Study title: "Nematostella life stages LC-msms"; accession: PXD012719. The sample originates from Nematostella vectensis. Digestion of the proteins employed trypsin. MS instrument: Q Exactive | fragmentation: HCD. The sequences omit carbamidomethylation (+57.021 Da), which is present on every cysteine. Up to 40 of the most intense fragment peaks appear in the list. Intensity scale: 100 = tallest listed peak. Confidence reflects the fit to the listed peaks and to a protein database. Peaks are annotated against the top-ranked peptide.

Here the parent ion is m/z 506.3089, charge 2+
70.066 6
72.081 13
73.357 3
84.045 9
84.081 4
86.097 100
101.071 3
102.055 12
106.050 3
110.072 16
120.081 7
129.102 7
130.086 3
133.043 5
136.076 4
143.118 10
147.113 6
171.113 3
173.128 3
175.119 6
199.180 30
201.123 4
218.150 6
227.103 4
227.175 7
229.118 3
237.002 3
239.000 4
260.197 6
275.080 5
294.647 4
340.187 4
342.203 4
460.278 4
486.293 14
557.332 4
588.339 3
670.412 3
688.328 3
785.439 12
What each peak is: y1 +K (147.113), y2 +L (260.197), y4 +PE (486.293), y5 +A (557.332), y6 +L (670.412), y7 +D (785.439), b2 +LL (227.175), b3 +D (342.203), y1-H2O (129.102), y1-NH3 (130.086), a2 (199.180), int LD-CO (201.123), int PE (227.103), int LD (229.118), int PEL (340.187), P immonium (70.066), E-H2O immonium (84.045), K-NH3 immonium (84.081), L/I immonium (86.097), E immonium (102.055)
Possible sequences:
#1 LLDLAPELK [99%]
Elemental formula: C47H82N10O14; Error: +2.0 ppm; Intensity explained: 69%; Cleavages seen: 6 of 8; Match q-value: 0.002; Taxon: Nematostella vectensis; Neutral mass: 1010.603 Da; Peptide ends: one end was not made by the enzyme; Order not fixed by the main ion series: P6-E7